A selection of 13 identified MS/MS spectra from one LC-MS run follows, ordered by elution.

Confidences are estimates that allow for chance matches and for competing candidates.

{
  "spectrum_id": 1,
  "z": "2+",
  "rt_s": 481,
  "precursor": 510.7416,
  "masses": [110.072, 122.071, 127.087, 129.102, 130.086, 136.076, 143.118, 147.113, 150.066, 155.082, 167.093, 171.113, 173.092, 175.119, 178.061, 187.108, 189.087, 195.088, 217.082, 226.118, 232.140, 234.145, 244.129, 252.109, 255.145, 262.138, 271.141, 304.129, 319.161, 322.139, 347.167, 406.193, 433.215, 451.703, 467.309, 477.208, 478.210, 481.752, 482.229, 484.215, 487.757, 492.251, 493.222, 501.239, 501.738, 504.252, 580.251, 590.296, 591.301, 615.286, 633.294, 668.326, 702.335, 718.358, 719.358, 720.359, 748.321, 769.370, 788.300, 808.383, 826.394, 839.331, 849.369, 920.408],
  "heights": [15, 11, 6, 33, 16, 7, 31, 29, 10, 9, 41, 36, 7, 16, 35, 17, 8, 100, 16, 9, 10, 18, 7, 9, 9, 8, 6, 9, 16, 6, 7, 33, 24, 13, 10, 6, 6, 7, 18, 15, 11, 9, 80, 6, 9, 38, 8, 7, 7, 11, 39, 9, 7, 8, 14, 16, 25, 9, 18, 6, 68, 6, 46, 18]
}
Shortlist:
1) GHGTYVSGDK [high, 99%]
Calculated mass: 1019.4672 Da
Protein: Exosomal 3'-5' exoribonuclease complex, subunit Rrp4 (A0A0F7SLT2)
Protein positions: 61-70
Neutral mass: 1019.469 Da
Peak assignments:
195.088  b2
826.394  y8
167.093  a2
129.102  y1-18
406.193  y4
147.113  y1
482.229  y9^2
319.161  y3
130.086  y1-17
110.072  immonium H
615.286  b6
252.109  b3
501.738  precursor-18^2
304.129  int. GTY-18
668.326  y6
769.370  y7
262.138  y2
136.076  immonium Y
244.129  y2-18
808.383  y8-18
322.139  int. GTY

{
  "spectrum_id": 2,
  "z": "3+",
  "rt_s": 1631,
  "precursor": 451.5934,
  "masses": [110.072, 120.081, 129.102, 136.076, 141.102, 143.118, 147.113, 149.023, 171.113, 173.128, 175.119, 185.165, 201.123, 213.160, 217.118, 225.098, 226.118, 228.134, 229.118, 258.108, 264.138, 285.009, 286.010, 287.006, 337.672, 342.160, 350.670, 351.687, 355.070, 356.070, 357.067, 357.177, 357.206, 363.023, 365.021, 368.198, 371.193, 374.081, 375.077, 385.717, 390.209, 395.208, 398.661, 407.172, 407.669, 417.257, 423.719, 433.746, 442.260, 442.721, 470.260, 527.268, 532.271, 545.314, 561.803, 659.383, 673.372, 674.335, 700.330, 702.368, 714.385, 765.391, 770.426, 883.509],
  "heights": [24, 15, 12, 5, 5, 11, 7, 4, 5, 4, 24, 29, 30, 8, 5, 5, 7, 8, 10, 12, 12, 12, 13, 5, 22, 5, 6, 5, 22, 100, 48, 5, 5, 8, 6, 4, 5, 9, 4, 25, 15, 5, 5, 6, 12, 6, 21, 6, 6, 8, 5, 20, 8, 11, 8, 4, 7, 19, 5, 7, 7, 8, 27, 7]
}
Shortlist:
1) LVQELPQQK[GG]R [high, 99%]
Calculated mass: 1351.7572 Da
Protein: Presequence protease, mitochondrial (A0A0F7SL97)
Protein positions: 748-757
Neutral mass: 1351.758 Da
Peak assignments:
185.165  a2
770.426  y5
385.717  y5^2
175.119  y1
545.314  y3
561.803  y8-18^2
213.160  b2
673.372  y4
883.509  y6
417.257  y2
433.746  y6-17^2
442.260  y6^2
371.193  int. QEL
357.177  int. VQE
470.260  b4

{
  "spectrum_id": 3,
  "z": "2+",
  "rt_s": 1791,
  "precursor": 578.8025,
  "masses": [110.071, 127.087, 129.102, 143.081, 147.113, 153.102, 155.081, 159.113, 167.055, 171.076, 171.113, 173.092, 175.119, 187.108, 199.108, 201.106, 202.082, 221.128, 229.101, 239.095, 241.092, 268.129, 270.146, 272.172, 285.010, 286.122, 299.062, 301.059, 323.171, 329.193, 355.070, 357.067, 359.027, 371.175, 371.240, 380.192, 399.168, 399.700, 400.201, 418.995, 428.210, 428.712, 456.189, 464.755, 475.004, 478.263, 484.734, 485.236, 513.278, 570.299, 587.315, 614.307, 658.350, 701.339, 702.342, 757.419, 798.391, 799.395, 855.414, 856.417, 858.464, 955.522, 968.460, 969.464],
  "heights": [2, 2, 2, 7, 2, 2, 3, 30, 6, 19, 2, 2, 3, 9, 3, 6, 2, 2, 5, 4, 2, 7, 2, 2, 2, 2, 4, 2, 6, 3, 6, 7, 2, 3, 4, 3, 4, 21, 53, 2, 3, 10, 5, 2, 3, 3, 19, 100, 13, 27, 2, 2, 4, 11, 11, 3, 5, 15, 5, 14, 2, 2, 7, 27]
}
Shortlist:
1) SNPTVATDPVR [fairly high, 90%]
Calculated mass: 1155.5884 Da
Protein: Uncharacterized protein (A0A0F7SRS1)
Protein positions: 53-63
Neutral mass: 1155.590 Da
Peak assignments:
371.240  y3
658.350  y6
478.263  y9^2
757.419  y7
175.119  y1
202.082  b2
955.522  y9
858.464  y8
587.315  y5

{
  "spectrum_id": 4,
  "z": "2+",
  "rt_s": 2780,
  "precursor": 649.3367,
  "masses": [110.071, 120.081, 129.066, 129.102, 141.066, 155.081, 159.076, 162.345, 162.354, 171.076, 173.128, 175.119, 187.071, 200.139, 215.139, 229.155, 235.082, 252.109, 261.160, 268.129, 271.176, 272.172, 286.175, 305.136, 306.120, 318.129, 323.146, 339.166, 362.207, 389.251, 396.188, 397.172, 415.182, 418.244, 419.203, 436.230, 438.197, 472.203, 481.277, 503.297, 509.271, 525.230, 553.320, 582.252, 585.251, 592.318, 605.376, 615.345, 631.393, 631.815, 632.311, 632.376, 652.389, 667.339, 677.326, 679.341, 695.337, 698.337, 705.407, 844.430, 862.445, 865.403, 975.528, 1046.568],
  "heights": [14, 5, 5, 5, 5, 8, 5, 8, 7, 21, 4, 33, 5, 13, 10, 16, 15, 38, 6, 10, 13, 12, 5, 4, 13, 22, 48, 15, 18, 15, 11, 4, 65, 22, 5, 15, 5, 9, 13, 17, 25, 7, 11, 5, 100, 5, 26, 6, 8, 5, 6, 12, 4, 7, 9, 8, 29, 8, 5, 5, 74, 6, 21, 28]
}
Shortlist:
1) NHALPMTSLASR [fairly high, 90%]
Calculated mass: 1296.6609 Da
Protein: F1-ATP synthase assembly protein (A0A0F7SQV3)
Protein positions: 153-164
Neutral mass: 1296.659 Da
Peak assignments:
862.445  y8
323.146  b3
252.109  b2
175.119  y1
1046.568  y10
975.528  y9
235.082  b2-17
436.230  b4
110.071  immonium H
306.120  b3-17
419.203  b4-17
844.430  y8-18
592.318  y11^2
305.136  b3-18

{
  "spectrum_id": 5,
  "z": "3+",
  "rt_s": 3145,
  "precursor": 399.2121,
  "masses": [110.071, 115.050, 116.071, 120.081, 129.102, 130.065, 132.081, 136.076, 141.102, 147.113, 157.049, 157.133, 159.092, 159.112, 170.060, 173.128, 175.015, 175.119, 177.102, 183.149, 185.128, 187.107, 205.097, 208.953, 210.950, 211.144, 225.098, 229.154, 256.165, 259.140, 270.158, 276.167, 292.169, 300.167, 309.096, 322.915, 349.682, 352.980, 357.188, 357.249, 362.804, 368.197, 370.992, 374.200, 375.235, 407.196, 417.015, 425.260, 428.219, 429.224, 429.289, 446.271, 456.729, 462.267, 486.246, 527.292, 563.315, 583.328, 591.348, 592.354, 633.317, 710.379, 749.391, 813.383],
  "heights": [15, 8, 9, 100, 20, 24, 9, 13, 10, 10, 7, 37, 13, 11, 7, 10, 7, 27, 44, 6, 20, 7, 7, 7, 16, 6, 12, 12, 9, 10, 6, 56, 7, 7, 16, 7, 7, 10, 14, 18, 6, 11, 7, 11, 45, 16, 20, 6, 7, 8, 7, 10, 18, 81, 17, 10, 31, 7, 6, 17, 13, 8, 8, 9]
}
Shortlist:
1) K[GG]WGFTSVTR [high, 99%]
Calculated mass: 1194.6146 Da
Protein: 60s ribosomal protein l10 (A0A0F7SYR7)
Protein positions: 170-178
Neutral mass: 1194.614 Da
Peak assignments:
120.081  immonium F
462.267  y4
276.167  y2
375.235  y3
177.102  int. GF-28
563.315  y5
175.119  y1
486.246  b3
159.092  immonium W
633.317  b4
159.112  int. SV-28
259.140  y2-17
749.391  y7-18
429.224  b2
710.379  y6
205.097  int. GF
187.107  int. SV

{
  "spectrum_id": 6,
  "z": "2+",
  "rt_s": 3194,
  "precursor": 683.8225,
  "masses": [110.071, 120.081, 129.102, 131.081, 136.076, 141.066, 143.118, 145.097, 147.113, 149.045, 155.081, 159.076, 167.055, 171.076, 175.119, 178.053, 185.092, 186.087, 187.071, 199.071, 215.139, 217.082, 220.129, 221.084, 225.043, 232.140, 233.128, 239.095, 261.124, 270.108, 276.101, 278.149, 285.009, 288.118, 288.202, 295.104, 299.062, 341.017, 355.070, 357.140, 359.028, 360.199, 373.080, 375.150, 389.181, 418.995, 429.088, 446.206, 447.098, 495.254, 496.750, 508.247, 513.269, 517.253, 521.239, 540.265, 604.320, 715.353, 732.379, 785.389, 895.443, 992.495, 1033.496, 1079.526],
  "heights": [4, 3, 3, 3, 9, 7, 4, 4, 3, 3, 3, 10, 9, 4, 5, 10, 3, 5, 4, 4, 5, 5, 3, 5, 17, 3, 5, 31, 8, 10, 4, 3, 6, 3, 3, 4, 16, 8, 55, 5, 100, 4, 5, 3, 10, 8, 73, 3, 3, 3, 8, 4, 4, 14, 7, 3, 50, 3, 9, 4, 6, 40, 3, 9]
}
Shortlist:
1) GTESPYQPFGAGR [high, 99%]
Calculated mass: 1365.6313 Da
Protein: Cyp51F1 (CYP51, A0A0F6RA04)
Protein positions: 476-488
Neutral mass: 1365.630 Da
Peak assignments:
604.320  y6
992.495  y9
159.076  b2
270.108  b3-18
389.181  int. PYQ
732.379  y7
136.076  immonium Y
1079.526  y10
496.750  y9^2
141.066  b2-18
895.443  y8
357.140  b4-18
175.119  y1
186.087  int. GAG
360.199  y4
715.353  y7-17
232.140  y2
288.118  b3
131.081  a2
375.150  b4
120.081  immonium F
540.265  y10^2

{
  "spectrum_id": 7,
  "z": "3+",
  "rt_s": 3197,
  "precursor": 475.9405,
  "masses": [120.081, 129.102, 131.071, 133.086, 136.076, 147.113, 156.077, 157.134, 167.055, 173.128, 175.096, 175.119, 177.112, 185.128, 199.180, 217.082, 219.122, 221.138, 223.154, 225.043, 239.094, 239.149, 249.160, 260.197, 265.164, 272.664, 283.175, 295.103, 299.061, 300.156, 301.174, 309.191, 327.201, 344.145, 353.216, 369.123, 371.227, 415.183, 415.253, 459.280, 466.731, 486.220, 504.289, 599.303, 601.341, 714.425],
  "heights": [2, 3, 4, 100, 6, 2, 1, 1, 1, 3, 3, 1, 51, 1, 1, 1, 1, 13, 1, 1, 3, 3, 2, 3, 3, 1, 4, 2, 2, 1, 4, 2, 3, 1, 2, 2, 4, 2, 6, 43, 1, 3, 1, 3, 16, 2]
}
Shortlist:
1) IADEVAIIPSK[GG]R [fairly high, 90%]
Calculated mass: 1424.7987 Da
Protein: 40s ribosomal protein s17 (A0A0F7SNK2)
Protein positions: 90-101
Neutral mass: 1424.800 Da
Peak assignments:
601.341  y4
301.174  y4^2
599.303  b6
714.425  y5
504.289  y3
175.119  y1
157.134  a2
185.128  b2
300.156  b3

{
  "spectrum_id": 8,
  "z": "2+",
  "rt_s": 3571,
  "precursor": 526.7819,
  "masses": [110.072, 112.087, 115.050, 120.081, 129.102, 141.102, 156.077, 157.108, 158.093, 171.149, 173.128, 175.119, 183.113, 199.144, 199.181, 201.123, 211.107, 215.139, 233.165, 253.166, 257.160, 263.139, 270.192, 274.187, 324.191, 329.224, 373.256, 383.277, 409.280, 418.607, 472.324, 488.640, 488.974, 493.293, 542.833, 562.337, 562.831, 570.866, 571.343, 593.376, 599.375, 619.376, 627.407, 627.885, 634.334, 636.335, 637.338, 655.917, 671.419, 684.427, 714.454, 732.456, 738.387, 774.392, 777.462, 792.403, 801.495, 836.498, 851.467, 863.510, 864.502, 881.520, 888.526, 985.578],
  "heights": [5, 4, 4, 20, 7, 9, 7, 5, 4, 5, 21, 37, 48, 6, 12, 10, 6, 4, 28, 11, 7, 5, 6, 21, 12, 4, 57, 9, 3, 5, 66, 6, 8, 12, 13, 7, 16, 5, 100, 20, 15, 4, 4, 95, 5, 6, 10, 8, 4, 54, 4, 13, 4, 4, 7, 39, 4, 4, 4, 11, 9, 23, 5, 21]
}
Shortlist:
1) FIGTMTLNR [fairly high, 90%]
Calculated mass: 1051.5485 Da
Protein: Catalase (A0A0F7SEQ8)
Protein positions: 332-340
Neutral mass: 1051.549 Da
Peak assignments:
792.403  y7
175.119  y1
233.165  a2
120.081  immonium F
634.334  y5
157.108  y1-18
158.093  y1-17
112.087  immonium R-17
774.392  y7-18

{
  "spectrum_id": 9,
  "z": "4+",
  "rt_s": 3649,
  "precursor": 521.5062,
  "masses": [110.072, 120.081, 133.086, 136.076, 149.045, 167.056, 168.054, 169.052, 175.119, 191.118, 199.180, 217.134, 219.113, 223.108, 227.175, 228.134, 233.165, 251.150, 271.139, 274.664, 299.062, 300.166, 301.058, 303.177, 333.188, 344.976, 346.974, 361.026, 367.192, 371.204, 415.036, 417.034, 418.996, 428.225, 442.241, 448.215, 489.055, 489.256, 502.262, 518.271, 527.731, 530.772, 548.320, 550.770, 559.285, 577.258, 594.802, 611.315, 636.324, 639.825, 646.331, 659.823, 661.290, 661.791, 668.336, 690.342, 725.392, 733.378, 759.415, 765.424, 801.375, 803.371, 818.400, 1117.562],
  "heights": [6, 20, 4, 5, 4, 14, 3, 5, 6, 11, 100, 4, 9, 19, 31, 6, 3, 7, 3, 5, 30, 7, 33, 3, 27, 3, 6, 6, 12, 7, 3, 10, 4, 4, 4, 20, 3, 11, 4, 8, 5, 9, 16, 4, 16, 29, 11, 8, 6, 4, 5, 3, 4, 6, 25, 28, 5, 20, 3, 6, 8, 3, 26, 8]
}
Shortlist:
1) VQIHPDTDK[GG]SDPFWQR [fairly high, 90%]
Calculated mass: 2081.9919 Da
Protein: Calcium-transporting ATPase (A0A0F7SQ77)
Protein positions: 1314-1329
Neutral mass: 2081.996 Da
Peak assignments:
733.378  y5
120.081  immonium F
367.192  y5^2
489.256  y3
636.324  y4
110.072  immonium H
175.119  y1
228.134  b2
303.177  y2
803.371  y12^2

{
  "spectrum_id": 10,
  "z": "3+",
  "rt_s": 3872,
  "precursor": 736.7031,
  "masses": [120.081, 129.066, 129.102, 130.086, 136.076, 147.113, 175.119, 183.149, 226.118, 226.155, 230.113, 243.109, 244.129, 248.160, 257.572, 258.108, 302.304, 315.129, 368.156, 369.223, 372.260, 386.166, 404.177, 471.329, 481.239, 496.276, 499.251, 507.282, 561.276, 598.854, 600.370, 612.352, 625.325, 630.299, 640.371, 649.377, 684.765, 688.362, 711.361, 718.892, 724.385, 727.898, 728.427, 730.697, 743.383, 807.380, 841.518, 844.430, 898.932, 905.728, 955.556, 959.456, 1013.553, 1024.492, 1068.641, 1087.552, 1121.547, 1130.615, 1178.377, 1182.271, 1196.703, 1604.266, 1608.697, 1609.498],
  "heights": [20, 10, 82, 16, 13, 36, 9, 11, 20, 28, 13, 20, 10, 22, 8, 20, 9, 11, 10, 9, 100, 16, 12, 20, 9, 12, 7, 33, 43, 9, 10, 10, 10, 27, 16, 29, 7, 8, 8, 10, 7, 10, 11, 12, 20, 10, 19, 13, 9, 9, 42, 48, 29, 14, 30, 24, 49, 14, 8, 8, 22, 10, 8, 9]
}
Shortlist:
1) TRGWEITDKPGNEEVTFTK [high, 99%]
Calculated mass: 2207.0859 Da
Protein: MAM33, mitochondrial matrix glycoprotein (A0A0F7SE70)
Protein positions: 84-102
Neutral mass: 2207.087 Da
Peak assignments:
129.102  y1-18
1121.547  y10
959.456  b8
561.276  y10^2
147.113  y1
630.299  b5
1087.552  b9
248.160  y2
743.383  b6
120.081  immonium F
130.086  y1-17
1024.492  y9
844.430  b7
730.697  precursor-18^3
496.276  y4
807.380  b14^2
625.325  y11^2
898.932  b16-17^2
724.385  y6

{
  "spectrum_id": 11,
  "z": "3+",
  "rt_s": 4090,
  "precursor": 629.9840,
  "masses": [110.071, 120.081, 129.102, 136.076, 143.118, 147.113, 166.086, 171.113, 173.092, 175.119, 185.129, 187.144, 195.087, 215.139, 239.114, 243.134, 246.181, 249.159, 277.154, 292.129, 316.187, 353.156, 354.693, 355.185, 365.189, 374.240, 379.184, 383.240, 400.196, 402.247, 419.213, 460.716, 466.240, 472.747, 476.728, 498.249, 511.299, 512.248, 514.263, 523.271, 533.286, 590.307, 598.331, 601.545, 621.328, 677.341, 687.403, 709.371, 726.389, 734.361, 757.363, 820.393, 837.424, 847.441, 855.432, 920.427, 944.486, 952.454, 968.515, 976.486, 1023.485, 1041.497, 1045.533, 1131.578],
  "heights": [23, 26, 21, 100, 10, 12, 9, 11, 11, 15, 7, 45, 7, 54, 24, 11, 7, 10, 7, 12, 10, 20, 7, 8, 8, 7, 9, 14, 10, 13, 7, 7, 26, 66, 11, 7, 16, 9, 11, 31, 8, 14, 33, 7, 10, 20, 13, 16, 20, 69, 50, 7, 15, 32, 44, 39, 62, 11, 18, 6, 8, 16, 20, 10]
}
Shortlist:
1) YVHPSEVGTAIGSGMGGIR [fairly high, 90%]
Calculated mass: 1886.9309 Da
Protein: Fatty acid synthase subunit alpha (A0A0F7SEZ3)
Protein positions: 1408-1426
Neutral mass: 1886.930 Da
Peak assignments:
136.076  immonium Y
734.361  y8
847.441  y9
110.071  immonium H
677.341  y7
1041.497  b10
175.119  y1
590.307  y6
402.247  y4
476.728  b9-18^2
952.454  b9-18
400.196  b3
512.248  b10-18^2
1023.485  b10-18
533.286  y5
Probably co-isolated: TLTPC[Carbamidomethyl]ALELGGK (2+, m/z 630.34): y1 147.113, b2 215.139, b3 316.187, y4 374.240, y7 687.403, y9 944.486, y10 1045.533

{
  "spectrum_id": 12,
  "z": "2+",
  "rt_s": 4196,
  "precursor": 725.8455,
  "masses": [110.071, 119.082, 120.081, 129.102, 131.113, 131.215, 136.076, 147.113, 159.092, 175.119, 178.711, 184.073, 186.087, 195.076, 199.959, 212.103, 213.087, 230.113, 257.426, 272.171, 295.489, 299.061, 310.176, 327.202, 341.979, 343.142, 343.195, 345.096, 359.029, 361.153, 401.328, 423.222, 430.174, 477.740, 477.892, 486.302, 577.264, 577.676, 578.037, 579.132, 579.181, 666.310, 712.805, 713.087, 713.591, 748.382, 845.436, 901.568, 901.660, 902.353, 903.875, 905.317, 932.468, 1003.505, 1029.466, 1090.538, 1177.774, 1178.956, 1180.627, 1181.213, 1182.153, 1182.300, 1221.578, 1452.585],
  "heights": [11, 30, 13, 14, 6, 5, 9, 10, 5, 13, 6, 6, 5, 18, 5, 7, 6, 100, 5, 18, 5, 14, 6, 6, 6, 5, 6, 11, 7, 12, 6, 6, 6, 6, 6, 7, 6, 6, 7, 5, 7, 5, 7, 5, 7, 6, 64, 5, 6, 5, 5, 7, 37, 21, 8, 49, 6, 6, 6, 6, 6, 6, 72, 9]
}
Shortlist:
1) TQMSASPMMTIPR [high, 99%]
Calculated mass: 1449.6778 Da
Protein: Uncharacterized conserved protein TEX2, contains PH domain (A0A0F7SE51)
Protein positions: 929-941
Neutral mass: 1449.676 Da
Peak assignments:
230.113  b2
1221.578  y11
845.436  y7
1090.538  y10
932.468  y8
1003.505  y9
272.171  y2
175.119  y1
361.153  b3
212.103  b2-18
486.302  y4
748.382  y6
430.174  b4-18
213.087  b2-17
423.222  y7^2
343.142  b3-18
666.310  y12-18^2

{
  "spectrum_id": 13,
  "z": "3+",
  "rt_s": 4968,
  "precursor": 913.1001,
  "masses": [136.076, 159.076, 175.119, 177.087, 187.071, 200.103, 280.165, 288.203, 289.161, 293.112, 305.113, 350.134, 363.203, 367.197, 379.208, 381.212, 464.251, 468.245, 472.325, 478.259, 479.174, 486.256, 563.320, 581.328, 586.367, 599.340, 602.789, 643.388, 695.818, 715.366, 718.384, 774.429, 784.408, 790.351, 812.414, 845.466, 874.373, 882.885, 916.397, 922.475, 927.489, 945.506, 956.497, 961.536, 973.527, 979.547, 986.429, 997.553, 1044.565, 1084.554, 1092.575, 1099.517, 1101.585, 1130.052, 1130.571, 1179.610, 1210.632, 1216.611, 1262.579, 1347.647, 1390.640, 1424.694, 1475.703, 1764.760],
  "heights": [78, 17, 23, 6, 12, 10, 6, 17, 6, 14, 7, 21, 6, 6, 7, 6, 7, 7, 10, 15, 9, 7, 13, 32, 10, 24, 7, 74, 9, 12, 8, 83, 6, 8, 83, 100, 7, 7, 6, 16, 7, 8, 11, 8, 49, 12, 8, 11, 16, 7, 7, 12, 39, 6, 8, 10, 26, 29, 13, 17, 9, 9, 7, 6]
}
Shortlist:
1) DAYEK[GG]AGHLYQMDGAQAMGNAILR [high, 99%]
Calculated mass: 2736.2748 Da
Neutral mass: 2736.278 Da
Peak assignments:
845.466  y8
774.429  y7
136.076  immonium Y
643.388  y6
973.527  y9
1101.585  y11
1216.611  y12
175.119  y1
350.134  b3
159.076  a2
1347.647  y13
288.203  y2
1044.565  y10
293.112  int. YE
1262.579  b10
187.071  b2
1099.517  b9
956.497  y9-17
586.367  y5
200.103  int. AQ
472.325  y4
695.818  b11^2
1390.640  b11
479.174  b4
986.429  b8
1475.703  y14
1084.554  y11-17
874.373  b15-17^2
379.208  y7-17^2
882.885  b15^2
1130.052  y20^2
1764.760  b15

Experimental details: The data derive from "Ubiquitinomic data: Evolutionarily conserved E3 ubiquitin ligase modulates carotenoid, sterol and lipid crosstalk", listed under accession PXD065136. The specimen is from Phaffia rhodozyma. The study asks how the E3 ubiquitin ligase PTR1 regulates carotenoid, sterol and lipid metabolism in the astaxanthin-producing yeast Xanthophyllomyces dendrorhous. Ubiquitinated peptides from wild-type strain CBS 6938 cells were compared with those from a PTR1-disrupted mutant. Proteins were extracted from 12 h cultures in urea buffer, alkylated with iodoacetamide, digested with trypsin and desalted on C18. K-ε-GG peptides were enriched by antibody. Analysis used nanoLC C18 on a Q Exactive HF-X in positive mode, DDA top20 with HCD. Sample conditions: strain: CBS 6938; genotype: wild type; material: cells; time: 12 h culture; extract: K-ε-GG ubiquitin remnant peptide enrichment. Peptides were produced with trypsin as the protease. The peptide ions were fragmented by HCD; the mass spectrometer was Q Exactive HF-X.